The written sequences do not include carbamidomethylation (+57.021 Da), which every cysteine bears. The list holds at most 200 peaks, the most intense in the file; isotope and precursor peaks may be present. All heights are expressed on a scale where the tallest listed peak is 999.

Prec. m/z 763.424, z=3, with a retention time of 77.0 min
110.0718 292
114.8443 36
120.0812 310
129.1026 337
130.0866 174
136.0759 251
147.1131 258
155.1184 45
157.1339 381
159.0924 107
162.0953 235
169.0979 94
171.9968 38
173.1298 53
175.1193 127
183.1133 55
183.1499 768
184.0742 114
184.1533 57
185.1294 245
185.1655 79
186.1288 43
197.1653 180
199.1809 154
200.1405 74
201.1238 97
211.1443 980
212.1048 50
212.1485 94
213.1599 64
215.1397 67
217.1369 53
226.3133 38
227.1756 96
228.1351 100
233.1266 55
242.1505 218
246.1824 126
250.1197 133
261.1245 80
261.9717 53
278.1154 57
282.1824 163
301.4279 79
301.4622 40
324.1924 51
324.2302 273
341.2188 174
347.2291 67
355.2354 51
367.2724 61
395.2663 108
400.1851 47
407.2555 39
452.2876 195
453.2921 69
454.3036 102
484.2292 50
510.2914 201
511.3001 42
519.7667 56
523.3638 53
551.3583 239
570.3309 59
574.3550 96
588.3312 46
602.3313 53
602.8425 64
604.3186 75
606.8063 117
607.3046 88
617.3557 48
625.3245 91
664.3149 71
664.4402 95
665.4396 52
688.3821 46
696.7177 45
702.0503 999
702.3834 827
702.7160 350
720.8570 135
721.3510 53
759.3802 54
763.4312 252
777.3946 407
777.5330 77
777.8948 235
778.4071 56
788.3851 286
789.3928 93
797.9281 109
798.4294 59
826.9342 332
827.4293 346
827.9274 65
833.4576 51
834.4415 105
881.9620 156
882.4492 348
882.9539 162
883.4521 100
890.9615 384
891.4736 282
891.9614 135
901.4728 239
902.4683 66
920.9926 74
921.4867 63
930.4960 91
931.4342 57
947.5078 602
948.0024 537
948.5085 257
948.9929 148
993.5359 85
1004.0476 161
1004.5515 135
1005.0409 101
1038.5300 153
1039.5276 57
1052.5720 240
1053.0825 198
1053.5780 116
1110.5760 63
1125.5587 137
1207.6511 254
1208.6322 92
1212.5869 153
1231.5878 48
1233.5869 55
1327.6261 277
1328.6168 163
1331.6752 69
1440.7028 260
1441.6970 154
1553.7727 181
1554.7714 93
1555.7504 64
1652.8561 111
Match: LAPLIQVILDSSHLYDYTVK
Estimated confidence: 99%
Next best: nothing close
Calculated mass: 2287.2464 Da
Bond coverage: 18 of 19
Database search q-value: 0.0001
Source protein: Huntingtin-interacting protein 1 (hip1, F1R6L2)
Fragment matches: 702.0503 is y18³⁺, 211.1443 is int. PL, 702.3834 is y18³⁺ iso1, 183.1499 is int. PL-CO, 947.5078 is y16²⁺, 948.0024 is y16²⁺ iso1, 777.3946 is y13²⁺, 890.9615 is y15²⁺, 157.1339 is a2, 702.7160 is y18³⁺ iso2, 882.4492 is y15-NH3²⁺, 827.4293 is y14²⁺ iso1, 129.1026 is y1-H2O, 826.9342 is y14²⁺, 110.0718 is immonium H, 788.3851 is y6, 1327.6261 is y11, 324.2302 is int. PLI, 1440.7028 is y12, 147.1131 is y1, 948.5085 is y16²⁺ iso2, 136.0759 is immonium Y, 185.1294 is b2, 1052.5720 is y18²⁺, 551.3583 is int. PLIQV, 901.4728 is y7, 777.8948 is y13²⁺ iso1, 242.1505 is int. IQ, 510.2914 is y4, 1053.0825 is y18²⁺ iso1, 452.2876 is int. PLIQ, 1553.7727 is y13, 341.2188 is int. IQV, 130.0866 is y1-NH3, 282.1824 is b3, 882.9539 is y15-NH3²⁺ iso1, 1004.0476 is y17²⁺, 881.9620 is y15-H2O²⁺, 1441.6970 is y12 iso1, 199.1809 is int. LI-CO, 1038.5300 is y8, 1212.5869 is y10, 1125.5587 is y9, 720.8570 is y12²⁺, 1004.5515 is y17²⁺ iso1, 246.1824 is y2, 606.8063 is y10²⁺, 1053.5780 is y18²⁺ iso2, 1652.8561 is y14, 395.2663 is b4, 454.3036 is int. LIQV, 883.4521 is y15-NH3²⁺ iso2, 228.1351 is int. QV, 201.1238 is int. TV, 227.1756 is int. LI, 664.4402 is int. PLIQVI, 169.0979 is int. AP, 212.1485 is int. PL iso1, 789.3928 is y6 iso1, 1554.7714 is y13 iso1, 625.3245 is y5, 607.3046 is y10²⁺ iso1, 185.1655 is int. VI-CO, 200.1405 is int. QV-CO, 664.3149 is y11²⁺, 453.2921 is int. PLIQ iso1, 347.2291 is y3, 902.4683 is y7 iso1, 827.9274 is y14²⁺ iso2, 213.1599 is int. VI, 367.2724 is a4, 184.1533 is int. PL-CO iso1, 1039.5276 is y8 iso1, 519.7667 is y8²⁺, 183.1133 is int. TV-H2O, 173.1298 is int. TV-CO, 665.4396 is int. PLIQVI iso1, 355.2354 is int. LIQ

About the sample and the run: This one is from Danio rerio. Recorded for this sample: material: gastrointestinal tract. The enzyme used for digestion was trypsin. Instrument = Q Exactive HF; fragmentation = HCD.